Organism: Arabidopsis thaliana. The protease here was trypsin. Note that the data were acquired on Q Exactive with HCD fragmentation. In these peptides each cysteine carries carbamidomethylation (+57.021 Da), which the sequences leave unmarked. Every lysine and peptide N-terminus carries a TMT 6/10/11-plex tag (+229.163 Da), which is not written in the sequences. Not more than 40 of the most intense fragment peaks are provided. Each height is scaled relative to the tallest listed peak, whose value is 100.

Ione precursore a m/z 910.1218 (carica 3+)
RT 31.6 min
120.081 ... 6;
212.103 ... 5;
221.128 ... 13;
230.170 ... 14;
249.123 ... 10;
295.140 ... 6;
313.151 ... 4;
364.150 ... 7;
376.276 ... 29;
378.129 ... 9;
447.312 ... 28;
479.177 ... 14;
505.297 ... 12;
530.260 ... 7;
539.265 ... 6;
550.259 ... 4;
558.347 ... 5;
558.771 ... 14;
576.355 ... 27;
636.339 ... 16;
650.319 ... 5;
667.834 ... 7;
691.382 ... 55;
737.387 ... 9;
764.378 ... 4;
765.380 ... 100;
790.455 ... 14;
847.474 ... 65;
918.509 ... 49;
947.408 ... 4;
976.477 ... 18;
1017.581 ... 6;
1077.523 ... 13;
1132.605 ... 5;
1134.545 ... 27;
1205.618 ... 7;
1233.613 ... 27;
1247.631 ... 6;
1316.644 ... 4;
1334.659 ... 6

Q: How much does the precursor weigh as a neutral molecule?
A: In daltons, 2727.344, from (m/z − 1.00728) × 3.

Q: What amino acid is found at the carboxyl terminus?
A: Lysine, written K.

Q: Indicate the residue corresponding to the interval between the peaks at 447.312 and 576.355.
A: The peaks are 129.043 apart, matching glutamate (E) with residue mass 129.043.

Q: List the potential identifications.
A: FQMEPNTGVTFDDVAGVDEAK 99%

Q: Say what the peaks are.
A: b(4) = 765.380; y(6) = 847.474; y(4) = 691.382; y(7) = 918.509; y(1) = 376.276; y(2) = 447.312; y(3) = 576.355; b(9) = 1233.613; b(8) = 1134.545; b(6) = 976.477; b(3) = 636.339; y(5) = 790.455; internal TFDD = 479.177; whole tag = 230.170; internal TF-CO = 221.128; b(7) = 1077.523; b(2) = 505.297; internal TF = 249.123; a(4) = 737.387; internal FDD = 378.129; a(9) = 1205.618; internal TFD = 364.150; internal PNT-H2O = 295.140; F immonium = 120.081; y(8) = 1017.581; y(10) = 1247.631; b(10) = 1334.659; internal PN = 212.103; y(9) = 1132.605; y(3)-H2O = 558.347; b(10)-H2O = 1316.644; internal PNT = 313.151